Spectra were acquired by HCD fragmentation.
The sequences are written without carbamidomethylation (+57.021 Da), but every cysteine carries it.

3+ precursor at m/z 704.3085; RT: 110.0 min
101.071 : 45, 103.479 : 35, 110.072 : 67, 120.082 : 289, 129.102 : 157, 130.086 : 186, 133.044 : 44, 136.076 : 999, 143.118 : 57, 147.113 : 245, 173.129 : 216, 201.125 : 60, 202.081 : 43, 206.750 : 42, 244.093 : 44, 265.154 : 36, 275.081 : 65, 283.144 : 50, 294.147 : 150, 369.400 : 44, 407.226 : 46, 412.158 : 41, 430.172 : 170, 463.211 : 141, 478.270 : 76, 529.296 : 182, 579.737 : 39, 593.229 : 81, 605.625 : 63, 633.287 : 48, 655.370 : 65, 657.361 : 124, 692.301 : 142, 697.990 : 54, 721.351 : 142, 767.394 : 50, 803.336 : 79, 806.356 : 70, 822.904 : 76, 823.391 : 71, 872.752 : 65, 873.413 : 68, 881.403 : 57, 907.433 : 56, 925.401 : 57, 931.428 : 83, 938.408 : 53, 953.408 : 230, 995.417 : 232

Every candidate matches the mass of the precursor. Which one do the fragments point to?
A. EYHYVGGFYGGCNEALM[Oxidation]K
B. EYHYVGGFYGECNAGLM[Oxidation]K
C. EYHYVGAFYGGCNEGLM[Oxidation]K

A, namely EYHYVGGFYGGCNEALM[Oxidation]K. Match counts for b and y ions: 13 for A, 10 for B and 6 for C.

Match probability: 99%
Fragment matches: 110.072 immonium H, 120.082 immonium F, 129.102 y(1)-H2O, 130.086 y(1)-NH3, 133.044 immonium C(cam), 136.076 immonium Y, 147.113 y(1), 244.093 int NE, 275.081 int CN, 294.147 y(2), 407.226 y(3), 412.158 b(3)-H2O, 430.172 b(3), 478.270 y(4), 593.229 b(4), 692.301 b(5), 721.351 y(6), 806.356 b(7), 881.403 y(7), 931.428 y(9)-CH4SO, 938.408 y(8), 953.408 b(8), 995.417 y(9)